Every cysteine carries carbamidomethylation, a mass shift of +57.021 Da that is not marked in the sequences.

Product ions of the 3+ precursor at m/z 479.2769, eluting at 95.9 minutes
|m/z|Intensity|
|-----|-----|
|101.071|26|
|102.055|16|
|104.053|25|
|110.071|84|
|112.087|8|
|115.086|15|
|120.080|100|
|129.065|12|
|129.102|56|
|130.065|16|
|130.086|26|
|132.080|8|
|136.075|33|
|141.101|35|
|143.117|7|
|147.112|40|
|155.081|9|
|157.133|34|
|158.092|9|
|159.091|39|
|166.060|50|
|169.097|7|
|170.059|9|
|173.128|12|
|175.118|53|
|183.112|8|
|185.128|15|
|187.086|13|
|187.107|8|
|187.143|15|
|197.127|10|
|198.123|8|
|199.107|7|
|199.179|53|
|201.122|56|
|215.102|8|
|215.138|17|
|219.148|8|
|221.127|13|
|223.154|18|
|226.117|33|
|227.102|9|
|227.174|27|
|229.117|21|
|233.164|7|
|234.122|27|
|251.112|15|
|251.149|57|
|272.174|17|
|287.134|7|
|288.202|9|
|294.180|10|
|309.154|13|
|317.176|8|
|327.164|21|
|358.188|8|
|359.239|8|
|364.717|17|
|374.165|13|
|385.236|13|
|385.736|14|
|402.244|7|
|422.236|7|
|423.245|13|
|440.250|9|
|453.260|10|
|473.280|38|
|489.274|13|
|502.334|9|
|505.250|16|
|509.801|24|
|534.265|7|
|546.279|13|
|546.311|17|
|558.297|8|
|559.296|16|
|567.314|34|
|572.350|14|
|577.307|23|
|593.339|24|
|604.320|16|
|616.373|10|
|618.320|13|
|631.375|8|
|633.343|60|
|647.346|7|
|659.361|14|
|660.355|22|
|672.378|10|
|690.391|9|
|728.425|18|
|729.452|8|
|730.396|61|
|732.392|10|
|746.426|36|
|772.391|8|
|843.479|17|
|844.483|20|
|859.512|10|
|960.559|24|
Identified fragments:
  147.11 y1
  546.31 y4
  633.34 y5
  317.18 y5++
  746.43 y6
  859.51 y7
  960.56 y8
  593.34 y10++
  251.15 b2
  577.31 b5
  690.39 b6
  402.24 b7++
  129.10 y1-H2O
  130.09 y1-NH3
  364.72 y6-H2O++
  559.30 b5-H2O
  672.38 b6-H2O
  558.30 b10-H2O++
  223.15 a2
  309.15 int. PQT-H2O
  327.16 int. PQT
  440.25 int. PQTI
  101.07 Q immonium
  110.07 H immonium
  112.09 R-NH3 immonium
  159.09 W immonium
Best match: IHPQTIISGWRK
ID confidence: 0.99
PTMs: none; Molecular formula: C66H106N20O16; Monoisotopic mass: 1434.8096 Da; Precursor mass error: -0.5 ppm; Intensity explained: 33%; Bonds covered: 7 of 11; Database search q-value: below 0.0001; Precursor neutral mass: 1434.809 Da; Residues whose order the peaks leave open: I1-H2, P3-Q4, G9-R11
Further peaks fit a co-eluting peptide: SSQAIVDGAMNALR (3+), giving y1 175.12, y2 288.20, y3 359.24, b4 374.17, y4 473.28, y5 604.32

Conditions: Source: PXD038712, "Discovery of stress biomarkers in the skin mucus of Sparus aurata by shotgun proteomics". Source organism: Sparus aurata. The sample: material: skin mucus; treatment: hypoxia. enzyme=trypsin. The instrument in this experiment was Q Exactive.